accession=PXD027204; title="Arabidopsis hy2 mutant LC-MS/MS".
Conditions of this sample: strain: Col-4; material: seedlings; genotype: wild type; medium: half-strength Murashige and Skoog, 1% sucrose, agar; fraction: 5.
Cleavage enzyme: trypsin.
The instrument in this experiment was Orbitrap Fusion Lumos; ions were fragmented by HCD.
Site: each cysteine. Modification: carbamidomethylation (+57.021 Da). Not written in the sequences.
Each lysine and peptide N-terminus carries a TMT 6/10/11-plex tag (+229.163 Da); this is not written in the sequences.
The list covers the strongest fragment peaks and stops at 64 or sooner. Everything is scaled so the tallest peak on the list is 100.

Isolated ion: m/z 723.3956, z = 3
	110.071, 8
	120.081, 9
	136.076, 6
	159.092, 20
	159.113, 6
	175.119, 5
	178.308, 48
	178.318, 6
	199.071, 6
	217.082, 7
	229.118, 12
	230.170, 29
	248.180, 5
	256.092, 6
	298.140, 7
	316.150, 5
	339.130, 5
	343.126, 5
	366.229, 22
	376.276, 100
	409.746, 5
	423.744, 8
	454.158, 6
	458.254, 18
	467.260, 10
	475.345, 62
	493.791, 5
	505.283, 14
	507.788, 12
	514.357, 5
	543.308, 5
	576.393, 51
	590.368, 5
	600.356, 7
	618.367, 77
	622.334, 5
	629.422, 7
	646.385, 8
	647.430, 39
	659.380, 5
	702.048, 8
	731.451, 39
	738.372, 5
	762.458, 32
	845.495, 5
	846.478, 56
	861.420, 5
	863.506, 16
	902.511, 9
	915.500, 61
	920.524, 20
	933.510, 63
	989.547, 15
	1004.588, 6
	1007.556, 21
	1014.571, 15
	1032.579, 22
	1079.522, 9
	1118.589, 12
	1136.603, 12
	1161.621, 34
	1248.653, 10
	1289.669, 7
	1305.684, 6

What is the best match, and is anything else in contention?
TSSLIDSVESGTN(deam)ATVK (99%)

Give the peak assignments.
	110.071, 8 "unassigned"
	120.081, 9 "unassigned"
	136.076, 6 "unassigned"
	159.092, 20 "unassigned"
	159.113, 6 "unassigned"
	175.119, 5 "unassigned"
	178.308, 48 "unassigned"
	178.318, 6 "unassigned"
	199.071, 6 "ES-H2O internal"
	217.082, 7 "ES internal"
	229.118, 12 "ID internal"
	230.170, 29 "cleaved tag"
	248.180, 5 "unassigned"
	256.092, 6 "unassigned"
	298.140, 7 "IDS-H2O internal"
	316.150, 5 "IDS internal"
	339.130, 5 "unassigned"
	343.126, 5 "unassigned"
	366.229, 22 "unassigned"
	376.276, 100 "y1"
	409.746, 5 "unassigned"
	423.744, 8 "y6-NH3++"
	454.158, 6 "unassigned"
	458.254, 18 "unassigned"
	467.260, 10 "unassigned"
	475.345, 62 "y2"
	493.791, 5 "unassigned"
	505.283, 14 "b3"
	507.788, 12 "unassigned"
	514.357, 5 "unassigned"
	543.308, 5 "unassigned"
	576.393, 51 "y3"
	590.368, 5 "a4"
	600.356, 7 "b4-H2O"
	618.367, 77 "b4"
	622.334, 5 "unassigned"
	629.422, 7 "y4-H2O"
	646.385, 8 "unassigned"
	647.430, 39 "y4"
	659.380, 5 "unassigned"
	702.048, 8 "unassigned"
	731.451, 39 "b5"
	738.372, 5 "unassigned"
	762.458, 32 "y5"
	845.495, 5 "y6-H2O"
	846.478, 56 "b6"
	861.420, 5 "unassigned"
	863.506, 16 "y6"
	902.511, 9 "y7-H2O"
	915.500, 61 "b7-H2O"
	920.524, 20 "y7"
	933.510, 63 "b7"
	989.547, 15 "y8-H2O"
	1004.588, 6 "a8"
	1007.556, 21 "y8"
	1014.571, 15 "b8-H2O"
	1032.579, 22 "b8"
	1079.522, 9 "unassigned"
	1118.589, 12 "y9-H2O"
	1136.603, 12 "y9"
	1161.621, 34 "b9"
	1248.653, 10 "b10"
	1289.669, 7 "unassigned"
	1305.684, 6 "b11"

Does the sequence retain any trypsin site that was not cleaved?
It has none.

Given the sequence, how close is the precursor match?
Using the theoretical m/z of 723.3948, one obtains an error of +1.1 ppm.

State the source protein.
(thale cress) hypothetical protein (AT9943_LOCUS14067, A0A7G2ESL0), residues 117 to 133; number of other genes with the same peptide: 5.

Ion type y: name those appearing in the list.
y1, y2, y3, y4, y5, y6, y7, y8 and y9.